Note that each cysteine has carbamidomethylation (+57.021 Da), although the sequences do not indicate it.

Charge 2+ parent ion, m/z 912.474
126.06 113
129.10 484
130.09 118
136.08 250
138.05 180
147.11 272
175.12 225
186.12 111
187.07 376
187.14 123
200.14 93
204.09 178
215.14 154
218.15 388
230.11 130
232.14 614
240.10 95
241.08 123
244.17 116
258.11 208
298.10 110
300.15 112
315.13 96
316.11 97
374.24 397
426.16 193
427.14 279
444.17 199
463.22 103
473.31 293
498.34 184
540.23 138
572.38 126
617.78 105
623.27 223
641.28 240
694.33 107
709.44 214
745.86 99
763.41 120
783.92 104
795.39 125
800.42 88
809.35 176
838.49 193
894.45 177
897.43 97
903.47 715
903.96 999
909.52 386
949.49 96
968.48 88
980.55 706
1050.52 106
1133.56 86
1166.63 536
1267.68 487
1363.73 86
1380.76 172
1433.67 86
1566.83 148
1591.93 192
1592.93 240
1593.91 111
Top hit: unidentified
Precursor neutral mass: 1822.933 Da

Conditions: Enzyme used for proteolysis: trypsin.